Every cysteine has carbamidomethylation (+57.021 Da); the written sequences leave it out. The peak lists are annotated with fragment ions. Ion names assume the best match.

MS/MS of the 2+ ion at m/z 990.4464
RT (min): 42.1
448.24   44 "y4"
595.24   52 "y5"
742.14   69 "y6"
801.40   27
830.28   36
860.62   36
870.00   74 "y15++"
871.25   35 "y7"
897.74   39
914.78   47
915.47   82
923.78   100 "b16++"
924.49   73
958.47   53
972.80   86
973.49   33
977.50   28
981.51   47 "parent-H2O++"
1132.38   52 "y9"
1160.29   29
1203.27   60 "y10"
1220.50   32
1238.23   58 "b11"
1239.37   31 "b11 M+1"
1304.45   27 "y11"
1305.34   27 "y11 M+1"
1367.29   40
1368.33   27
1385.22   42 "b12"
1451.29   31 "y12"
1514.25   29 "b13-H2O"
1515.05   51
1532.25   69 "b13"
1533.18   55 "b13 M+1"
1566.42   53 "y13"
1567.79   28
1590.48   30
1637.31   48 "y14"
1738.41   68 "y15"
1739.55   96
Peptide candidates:
- IQTADM[+15.9949]TAFNEFFGKED [99%]
PTMs: oxidation on M6 | Mass error: +8.3 ppm | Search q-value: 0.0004 | Protein: Histidine--tRNA ligase (hisS, A0A2T5IKC9) | Protein positions: 424-440 | Organism: Trichococcus patagoniensis | Precursor neutral mass: 1978.878 Da | Stretches of unproven order: I1-Q2, F9-N10, G14-E16

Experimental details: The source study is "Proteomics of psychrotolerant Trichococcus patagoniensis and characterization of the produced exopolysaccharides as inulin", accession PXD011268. Species: Trichococcus patagoniensis. The sample: strain: DSM 18806T; material: cells; treatment: growth at 30 °C; extract: French press lysate, in-gel tryptic digest; fraction: gel slice b. Protease used: trypsin. MS instrument: LTQ Orbitrap | fragmentation: CID. Fragments were measured at unit resolution, so match them within 0.5 m/z.